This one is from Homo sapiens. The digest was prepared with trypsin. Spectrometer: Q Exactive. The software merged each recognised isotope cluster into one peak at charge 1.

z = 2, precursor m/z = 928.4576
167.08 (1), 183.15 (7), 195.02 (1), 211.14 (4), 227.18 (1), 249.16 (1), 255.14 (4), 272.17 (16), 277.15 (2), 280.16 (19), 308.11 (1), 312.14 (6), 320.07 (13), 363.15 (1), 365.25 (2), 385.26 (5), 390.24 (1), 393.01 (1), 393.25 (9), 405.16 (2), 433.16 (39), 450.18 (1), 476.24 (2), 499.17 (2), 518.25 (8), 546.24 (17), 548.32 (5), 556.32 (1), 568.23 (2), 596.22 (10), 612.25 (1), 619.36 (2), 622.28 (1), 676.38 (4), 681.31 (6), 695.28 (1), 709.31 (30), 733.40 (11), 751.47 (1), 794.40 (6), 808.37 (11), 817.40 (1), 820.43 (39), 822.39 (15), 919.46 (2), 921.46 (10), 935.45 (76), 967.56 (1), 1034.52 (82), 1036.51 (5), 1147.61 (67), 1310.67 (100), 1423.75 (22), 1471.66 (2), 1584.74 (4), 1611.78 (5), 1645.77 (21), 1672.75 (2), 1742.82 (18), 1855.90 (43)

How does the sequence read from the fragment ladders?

With a charge of 2+, the precursor at m/z 928.4576 amounts to 1854.901 Da as a neutral molecule.

The y ladder begins at 19.018 (water plus a proton) and is read from the C-terminus:
y2 272.17: +253.15 = maybe P + R; order not shown
y3 385.26: +113.09 = L/I
y4 548.32: +163.06 = Y
y5 619.36: +71.04 = A
y6 676.38: +57.02 = G
y7 733.40: +57.02 = G
y8 820.43: +87.03 = S
y9 935.45: +115.02 = D
y10 1034.52: +99.07 = V
y11 1147.61: +113.09 = L/I
y12 1310.67: +163.06 = Y
y13 1423.75: +113.08 = L/I
y14 1645.77: +222.02 = C(+119.00)
y15 1742.82: +97.05 = P
MH+ minus the last y ion: 113.09 = L/I

Stepping through the b ions from the N-terminus, beginning from a proton (1.007):
b2 211.14: +210.13 = maybe L/I + P; order not shown
b3 433.16: +222.02 = C(+119.00)
b4 546.24: +113.08 = L/I
b5 709.31: +163.07 = Y
b6 822.39: +113.08 = L/I
b7 921.46: +99.07 = V
b? 1471.66: +550.20 = residues left unassigned
b? 1584.74: +113.08 = L/I
From the end of the b ladder to the whole peptide (MH+, less water): 253.16 = maybe P + R; order not shown

Sequence with mass gaps: LPC[+119.0041]LYLVDSGGAYL[253.15]. Any L could be I.

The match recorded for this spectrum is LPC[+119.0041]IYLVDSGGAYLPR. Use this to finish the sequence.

The gap of 253.15 is PR, calculated 253.154.
The whole peptide comes to 1854.901 Da, against 1854.901 measured.

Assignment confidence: 0.90
Matched peaks:
183.15	a2
211.14	b2
249.16	int. IY-CO
255.14	y2-NH3
272.17	y2
277.15	int. IY
320.07	int. PC[+119.0041]
385.26	y3
390.24	int. IYL
405.16	a3
433.16	b3
499.17	int. C[+119.0041]IY
518.25	a4
546.24	b4
548.32	y4
596.22	int. PC[+119.0041]IY
612.25	int. C[+119.0041]IYL
619.36	y5
676.38	y6
681.31	a5
709.31	b5
733.40	y7
808.37	int. PC[+119.0041]IYLV
820.43	y8
822.39	b6
919.46	prec-H2O++
921.46	b7
935.45	y9
1034.52	y10
1147.61	y11
1310.67	y12
1423.75	y13
1471.66	b13
1584.74	b14
1645.77	y14
1742.82	y15
1855.90	prec